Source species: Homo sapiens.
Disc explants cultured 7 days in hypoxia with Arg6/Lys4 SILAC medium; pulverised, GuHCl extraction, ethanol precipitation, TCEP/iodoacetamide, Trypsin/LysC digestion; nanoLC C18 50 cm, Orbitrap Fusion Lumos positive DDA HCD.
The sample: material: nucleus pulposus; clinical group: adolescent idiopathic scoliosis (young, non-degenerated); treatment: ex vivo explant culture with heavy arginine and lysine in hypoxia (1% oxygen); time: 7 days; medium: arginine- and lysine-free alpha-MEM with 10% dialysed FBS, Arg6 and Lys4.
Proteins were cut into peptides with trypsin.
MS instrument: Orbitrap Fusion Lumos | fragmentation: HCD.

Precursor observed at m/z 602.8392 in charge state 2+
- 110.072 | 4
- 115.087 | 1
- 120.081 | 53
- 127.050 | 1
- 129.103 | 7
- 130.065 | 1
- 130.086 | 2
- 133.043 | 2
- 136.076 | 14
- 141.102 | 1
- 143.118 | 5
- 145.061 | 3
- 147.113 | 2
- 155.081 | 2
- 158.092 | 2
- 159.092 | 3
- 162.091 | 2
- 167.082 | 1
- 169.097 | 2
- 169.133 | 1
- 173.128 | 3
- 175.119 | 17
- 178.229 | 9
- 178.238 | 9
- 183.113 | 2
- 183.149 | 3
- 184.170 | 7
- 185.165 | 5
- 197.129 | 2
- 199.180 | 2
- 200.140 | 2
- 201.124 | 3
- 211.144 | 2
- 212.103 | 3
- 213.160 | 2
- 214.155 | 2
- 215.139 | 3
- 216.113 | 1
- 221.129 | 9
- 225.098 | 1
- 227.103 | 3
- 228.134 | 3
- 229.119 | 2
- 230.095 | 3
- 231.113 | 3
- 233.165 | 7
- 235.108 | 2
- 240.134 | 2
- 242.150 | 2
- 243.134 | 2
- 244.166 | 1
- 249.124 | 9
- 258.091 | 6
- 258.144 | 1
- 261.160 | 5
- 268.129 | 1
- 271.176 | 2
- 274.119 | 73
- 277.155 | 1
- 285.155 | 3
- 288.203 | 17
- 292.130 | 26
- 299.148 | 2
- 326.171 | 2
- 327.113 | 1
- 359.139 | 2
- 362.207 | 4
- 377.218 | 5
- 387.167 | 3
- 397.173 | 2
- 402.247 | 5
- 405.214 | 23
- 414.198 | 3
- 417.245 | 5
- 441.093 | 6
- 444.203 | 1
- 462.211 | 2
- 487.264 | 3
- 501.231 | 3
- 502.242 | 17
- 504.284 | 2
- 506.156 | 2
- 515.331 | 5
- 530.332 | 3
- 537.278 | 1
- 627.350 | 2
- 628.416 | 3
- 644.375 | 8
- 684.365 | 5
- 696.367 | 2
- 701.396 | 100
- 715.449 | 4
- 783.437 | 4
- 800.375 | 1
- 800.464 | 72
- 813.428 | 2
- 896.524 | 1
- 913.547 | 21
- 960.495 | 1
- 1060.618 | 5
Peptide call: [Carbamyl]-TFLVGNLEIR
Probability correct: 90%
PTMs: carbamylation on the N-terminus
Precursor error: +2.2 ppm
Backbone bonds with an ion: 9 of 9
Fragment ions:
y1 175.119
y2 288.203
y3 417.245
y4 530.332
y5 644.375
y6 701.396
y7 800.464
y8 913.547
y9 1060.618
b1 145.061
b2 292.130
b3 405.214
b4 504.284
y1-NH3 158.092
y2-NH3 271.176
y5-NH3 627.350
y6-NH3 684.365
y7-NH3 783.437
y8-NH3 896.524
b2-H2O 274.119
a3 377.218
internal LV-CO 185.165
internal NL-CO 200.140
internal LV 213.160
internal LE-CO 215.139
internal NL 228.134
internal FL-CO 233.165
internal LE 243.134
internal FL 261.160
internal GNL 285.155
internal GNLE 414.198
imm. F 120.081